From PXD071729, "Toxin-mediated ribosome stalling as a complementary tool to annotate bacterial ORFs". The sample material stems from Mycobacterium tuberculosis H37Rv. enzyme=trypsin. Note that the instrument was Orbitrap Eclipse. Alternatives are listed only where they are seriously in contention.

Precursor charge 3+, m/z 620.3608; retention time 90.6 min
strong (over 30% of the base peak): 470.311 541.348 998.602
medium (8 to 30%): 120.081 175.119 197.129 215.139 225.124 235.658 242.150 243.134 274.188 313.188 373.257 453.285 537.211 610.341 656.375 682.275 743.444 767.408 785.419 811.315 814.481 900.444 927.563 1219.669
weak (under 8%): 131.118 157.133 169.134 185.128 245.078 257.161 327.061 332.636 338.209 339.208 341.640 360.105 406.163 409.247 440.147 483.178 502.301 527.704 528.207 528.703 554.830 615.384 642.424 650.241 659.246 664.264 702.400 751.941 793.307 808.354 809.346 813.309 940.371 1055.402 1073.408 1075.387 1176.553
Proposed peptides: {"LATAVALPVEHDPITLAK": "highly likely, 90%"}
Calculated monoisotopic mass: 1858.0564 Da
Precursor mass error: +2.2 ppm
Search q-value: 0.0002
Species: Mycobacterium tuberculosis
Interpreted peaks: 157.133 a2, 185.128 b2, 339.208 b4-18, 610.341 y11(2+), 642.424 y6, 702.400 y13(2+), 751.941 y14(2+), 1219.669 y11
Further peaks fit a co-eluting peptide: IQALAQIIVDR [z=2] - 175.119 y1, 242.150 b2, 313.188 b3, 502.301 y4, 615.384 y5, 743.444 y6, 814.481 y7, 927.563 y8, 998.602 y9